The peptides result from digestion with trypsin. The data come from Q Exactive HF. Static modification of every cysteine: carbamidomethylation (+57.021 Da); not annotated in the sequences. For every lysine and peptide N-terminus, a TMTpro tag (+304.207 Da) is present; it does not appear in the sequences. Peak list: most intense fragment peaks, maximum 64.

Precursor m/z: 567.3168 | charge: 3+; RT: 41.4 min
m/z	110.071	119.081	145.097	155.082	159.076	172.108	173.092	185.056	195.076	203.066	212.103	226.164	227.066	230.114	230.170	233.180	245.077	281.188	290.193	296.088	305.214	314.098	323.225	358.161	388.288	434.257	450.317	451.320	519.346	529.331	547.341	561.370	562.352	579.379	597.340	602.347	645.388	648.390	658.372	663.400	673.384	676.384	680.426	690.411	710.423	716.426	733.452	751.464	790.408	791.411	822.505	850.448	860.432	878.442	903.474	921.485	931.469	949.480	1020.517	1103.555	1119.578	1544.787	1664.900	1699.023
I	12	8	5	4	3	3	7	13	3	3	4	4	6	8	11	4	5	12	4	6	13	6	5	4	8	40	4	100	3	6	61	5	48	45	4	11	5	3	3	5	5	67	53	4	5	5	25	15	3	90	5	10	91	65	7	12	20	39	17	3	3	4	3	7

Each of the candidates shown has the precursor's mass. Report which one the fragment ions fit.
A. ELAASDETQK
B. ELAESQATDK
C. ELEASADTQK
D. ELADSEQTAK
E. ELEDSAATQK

It's E: ELEDSAATQK. b and y ions matched in the spectrum: 8 for A, 4 for B, 9 for C, 6 for D and 14 for E.

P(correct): 99%
Fragment annotation:
* 145.10 = int(AT-CO)
* 155.08 = int(AT-H2O)
* 159.08 = int(SA)
* 173.09 = int(AT)
* 185.06 = int(DS-H2O)
* 203.07 = int(DS)
* 212.10 = int(TQ-H2O)
* 226.16 = y1++
* 227.07 = int(ED-H2O)
* 230.11 = int(TQ)
* 245.08 = int(ED)
* 290.19 = y2++
* 305.21 = intact tag
* 358.16 = int(LED)
* 434.26 = b1+
* 451.32 = y1+
* 519.35 = a2+
* 529.33 = b2-H2O+
* 547.34 = b2+
* 561.37 = y2-H2O+
* 562.35 = y2-NH3+
* 579.38 = y2+
* 648.39 = a3+
* 658.37 = b3-H2O+
* 663.40 = y3-NH3+
* 676.38 = b3+
* 680.43 = y3+
* 733.45 = y4-H2O+
* 751.46 = y4+
* 791.41 = b4+
* 822.51 = y5+
* 850.45 = a5+
* 860.43 = b5-H2O+
* 878.44 = b5+
* 921.49 = a6+
* 931.47 = b6-H2O+
* 949.48 = b6+
* 1020.52 = b7+
* 1103.56 = b8-H2O+